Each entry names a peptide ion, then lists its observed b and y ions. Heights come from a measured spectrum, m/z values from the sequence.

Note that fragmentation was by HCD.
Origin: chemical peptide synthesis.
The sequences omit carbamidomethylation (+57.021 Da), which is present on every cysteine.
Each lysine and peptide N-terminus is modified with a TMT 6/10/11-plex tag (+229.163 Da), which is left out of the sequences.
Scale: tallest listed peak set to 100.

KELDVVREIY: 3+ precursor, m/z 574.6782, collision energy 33
182.081 18 y1
294.218 14 b1++
295.165 5 y2
358.739 37 b2++
415.281 15 b3++
472.794 100 b4++
522.329 33 b5++
571.863 28 b6++
587.428 2 b1
679.377 5 y5
714.435 2 b8++
770.977 2 b9++
778.446 35 y6
893.473 9 y7
1006.557 7 y8
1135.599 5 y9

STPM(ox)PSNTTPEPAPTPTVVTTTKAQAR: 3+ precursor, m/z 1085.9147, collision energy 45
175.119 22 y1
246.156 4 y2
317.202 42 b1
374.215 20 y3
418.250 100 b2
445.252 11 y4
515.303 5 b3
553.330 4 y8++
602.864 3 y9++
652.398 5 y10++
662.338 71 b4
702.922 3 y11++
751.449 26 y12++
801.972 3 y13++
802.510 9 y5
846.423 8 b6
850.499 6 y14++
903.557 12 y6
960.466 7 b7
1004.605 15 y7
1105.653 34 y8
1162.561 5 b9
1204.721 35 y9
1297.703 3 y23++
1303.790 15 y10
1404.837 8 y11
1501.890 35 y12
1602.938 3 y13
1699.990 15 y14
1771.027 3 y15
1868.080 6 y16

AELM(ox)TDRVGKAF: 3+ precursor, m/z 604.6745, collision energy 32
430.250 40 b2
453.790 100 y6++
511.303 20 y7++
543.334 40 b3
651.403 60 y4
750.471 40 y5

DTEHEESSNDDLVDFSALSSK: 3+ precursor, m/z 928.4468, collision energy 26
345.197 4 b1
376.276 21 y1
421.198 3 b5++
463.308 29 y2
485.719 6 b6++
529.235 4 b7++
550.340 69 y3
572.751 2 b8++
575.287 5 b3
629.773 6 b9++
663.424 46 y4
687.286 17 b10++
712.346 8 b4
734.461 31 y5
744.800 100 b11++
801.342 78 b12++
821.493 42 y6
841.389 7 b5
850.876 47 b13++
863.938 2 y14++
908.390 82 b14++
968.561 20 y7
970.432 8 b6
981.924 23 b15++
1025.440 15 b16++
1057.464 4 b7
1060.958 13 b17++
1083.588 50 y8
1117.500 9 b18++
1161.016 4 b19++
1182.657 19 y9
1295.741 3 y10
1410.768 3 y11
1488.592 3 b11
1601.677 2 b12
1700.745 2 b13

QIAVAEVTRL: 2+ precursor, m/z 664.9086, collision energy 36
132.102 10 y1
288.203 8 y2
358.229 100 b1
389.251 6 y3
471.313 58 b2
488.319 36 y4
542.350 47 b3
599.361 41 b9++
617.362 8 y5
641.418 54 b4
688.399 21 y6
712.456 43 b5
787.467 13 y7
841.498 88 b6
858.504 67 y8
940.567 19 b7
971.588 57 y9
1041.614 10 b8

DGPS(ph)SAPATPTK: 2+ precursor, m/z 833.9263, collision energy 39
345.197 82 b1
376.276 66 y1
402.219 39 b2
477.323 13 y2
499.271 8 b3
574.376 100 y3
675.424 22 y4
746.461 6 y5
843.514 54 y6
1001.583 7 y8

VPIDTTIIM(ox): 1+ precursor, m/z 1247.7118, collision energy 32
166.053 3 y1
279.137 7 y2
329.239 100 b1
392.221 1 y3
426.291 7 b2
539.375 19 b3
654.402 84 b4
755.450 34 b5
856.498 61 b6
919.480 9 y8
969.582 63 b7
1082.666 42 b8

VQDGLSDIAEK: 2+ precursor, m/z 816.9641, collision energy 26
329.239 35 b1
376.276 60 y1
457.297 14 b2
505.318 14 y2
572.324 100 b3
576.355 19 y3
629.346 6 b4
652.848 2 y10++
689.440 45 y4
742.430 14 b5
804.466 7 y5
829.462 7 b6
891.498 18 y6
944.489 46 b7
1004.583 4 y7
1057.573 11 b8
1061.604 78 y8
1128.610 10 b9
1176.631 11 y9
1257.652 20 b10
1304.690 20 y10

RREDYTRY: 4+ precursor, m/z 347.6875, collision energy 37
181.462 11 b2+++
182.081 9 y1
193.639 6 b1++
224.477 20 b3+++
262.819 76 b4+++
271.690 7 b2++
336.211 6 b3++
338.182 29 y2
386.271 6 b1
393.725 13 b4++
439.230 100 y3
525.780 12 b6++
602.293 43 y4
717.320 7 y5